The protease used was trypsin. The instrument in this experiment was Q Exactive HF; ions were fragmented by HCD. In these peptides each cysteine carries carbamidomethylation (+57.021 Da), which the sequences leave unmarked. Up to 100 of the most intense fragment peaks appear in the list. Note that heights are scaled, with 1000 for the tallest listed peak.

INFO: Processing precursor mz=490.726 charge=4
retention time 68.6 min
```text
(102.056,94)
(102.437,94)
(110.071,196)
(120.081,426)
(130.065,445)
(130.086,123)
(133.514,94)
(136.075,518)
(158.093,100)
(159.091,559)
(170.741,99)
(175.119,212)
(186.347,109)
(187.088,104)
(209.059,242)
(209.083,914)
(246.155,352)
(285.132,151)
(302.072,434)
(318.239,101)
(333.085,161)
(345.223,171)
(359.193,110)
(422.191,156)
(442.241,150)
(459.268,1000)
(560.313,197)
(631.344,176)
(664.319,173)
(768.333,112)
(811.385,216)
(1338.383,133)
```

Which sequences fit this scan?
FHHIEFWCGDATNVAR, probability 99%

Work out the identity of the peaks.
459.268 = y(4), 159.091 = imm W, 120.081 = imm F, 246.155 = y(2), 811.385 = b(6), 175.119 = y(1), 560.313 = y(5), 110.071 = imm H, 631.344 = y(6), 664.319 = b(5), 345.223 = y(3), 333.085 = internal CGD, 422.191 = b(3), 285.132 = b(2), 442.241 = y(4)-NH3, 158.093 = y(1)-NH3, 102.056 = imm E